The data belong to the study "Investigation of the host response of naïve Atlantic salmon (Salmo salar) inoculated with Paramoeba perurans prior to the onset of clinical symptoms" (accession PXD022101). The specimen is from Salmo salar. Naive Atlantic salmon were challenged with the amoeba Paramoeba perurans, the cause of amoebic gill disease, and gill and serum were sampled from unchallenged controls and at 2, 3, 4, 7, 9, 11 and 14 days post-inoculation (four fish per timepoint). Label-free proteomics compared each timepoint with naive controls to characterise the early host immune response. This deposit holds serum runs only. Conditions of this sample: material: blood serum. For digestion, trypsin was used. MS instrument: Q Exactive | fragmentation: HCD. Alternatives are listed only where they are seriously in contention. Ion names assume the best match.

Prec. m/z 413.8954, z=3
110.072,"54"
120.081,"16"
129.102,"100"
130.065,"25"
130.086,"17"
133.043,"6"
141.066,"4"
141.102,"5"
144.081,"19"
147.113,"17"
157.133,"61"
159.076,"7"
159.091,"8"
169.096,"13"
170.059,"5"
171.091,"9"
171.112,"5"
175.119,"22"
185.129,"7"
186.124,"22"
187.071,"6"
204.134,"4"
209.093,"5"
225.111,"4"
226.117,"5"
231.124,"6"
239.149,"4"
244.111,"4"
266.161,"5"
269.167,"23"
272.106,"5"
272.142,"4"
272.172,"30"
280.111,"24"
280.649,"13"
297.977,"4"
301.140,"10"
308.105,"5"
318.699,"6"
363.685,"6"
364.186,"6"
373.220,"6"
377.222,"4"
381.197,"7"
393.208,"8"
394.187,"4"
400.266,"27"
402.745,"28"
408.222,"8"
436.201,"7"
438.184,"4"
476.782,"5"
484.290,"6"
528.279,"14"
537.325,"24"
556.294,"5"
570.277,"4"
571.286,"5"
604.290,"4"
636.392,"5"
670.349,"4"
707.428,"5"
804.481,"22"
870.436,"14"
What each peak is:
m/z 110.072: immonium H
m/z 120.081: immonium F
m/z 133.043: immonium C(cam)
m/z 175.119: y_1
m/z 269.167: y_4^2+
m/z 272.106: b_2-17
m/z 272.172: y_2
m/z 318.699: y_5^2+
m/z 400.266: y_3
m/z 402.745: y_7^2+
m/z 408.222: parent-17^3+
m/z 436.201: b_3
m/z 537.325: y_4
m/z 556.294: y_9^2+
m/z 604.290: b_5
m/z 636.392: y_5
m/z 707.428: y_6
m/z 804.481: y_7
Putative peptide: KC[+57.0215]FPAVHKPR
Probability correct: 99%
Also possible: none found
Mods: carbamidomethylation on C2; Calculated monoisotopic mass: 1238.6706 Da; Precursor mass error: -5.0 ppm; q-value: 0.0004; From protein: ferroxidase (cp, A0A1S3KL83); Position in protein: 400-409; Organism: Salmo salar; Observed mass: 1238.664 Da